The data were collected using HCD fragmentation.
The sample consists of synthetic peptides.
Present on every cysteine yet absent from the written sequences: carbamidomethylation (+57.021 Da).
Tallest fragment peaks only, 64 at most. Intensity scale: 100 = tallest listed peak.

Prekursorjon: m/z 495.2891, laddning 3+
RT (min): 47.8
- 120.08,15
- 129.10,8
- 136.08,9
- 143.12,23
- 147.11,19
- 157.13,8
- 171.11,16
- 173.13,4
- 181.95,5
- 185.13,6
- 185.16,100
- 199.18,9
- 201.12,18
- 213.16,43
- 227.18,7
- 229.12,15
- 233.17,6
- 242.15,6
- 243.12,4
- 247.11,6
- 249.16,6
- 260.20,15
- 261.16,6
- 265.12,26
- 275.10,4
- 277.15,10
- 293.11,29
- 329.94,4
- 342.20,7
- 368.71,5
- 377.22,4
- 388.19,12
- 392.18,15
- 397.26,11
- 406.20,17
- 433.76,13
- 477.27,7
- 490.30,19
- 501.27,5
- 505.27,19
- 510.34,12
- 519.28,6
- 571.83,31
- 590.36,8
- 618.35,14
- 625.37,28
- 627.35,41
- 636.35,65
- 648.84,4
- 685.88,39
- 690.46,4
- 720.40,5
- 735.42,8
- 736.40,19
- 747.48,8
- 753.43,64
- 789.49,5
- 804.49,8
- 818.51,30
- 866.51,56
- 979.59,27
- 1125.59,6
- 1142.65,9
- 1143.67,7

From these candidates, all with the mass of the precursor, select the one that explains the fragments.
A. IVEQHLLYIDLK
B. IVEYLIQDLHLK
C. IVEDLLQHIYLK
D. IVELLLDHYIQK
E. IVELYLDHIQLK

IVEYLIQDLHLK, choice B.

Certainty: 99%
Fragment annotation:
185.16 → a2
636.35 → y10++
753.43 → y6
866.51 → y7
213.16 → b2
627.35 → y10-H2O++
685.88 → y11++
571.83 → y9++
293.11 → int EY
625.37 → y5
979.59 → y8
265.12 → int EY-CO
490.30 → y8++
736.40 → y6-NH3
147.11 → y1
505.27 → b4
201.12 → int VE-CO
406.20 → int EYL
229.12 → int VE
260.20 → y2
392.18 → int VEY
618.35 → b5
433.76 → y7++
510.34 → y4
388.19 → int EYL-H2O
397.26 → y3
277.15 → int YL
199.18 → int LI-CO
136.08 → imm. Y
590.36 → a5
735.42 → y6-H2O
129.10 → y1-H2O
342.20 → b3
477.27 → a4
227.18 → int LI
519.28 → int EYLI
249.16 → int YL-CO
242.15 → int IQ
368.71 → y6-NH3++
275.10 → int EY-H2O
377.22 → y6++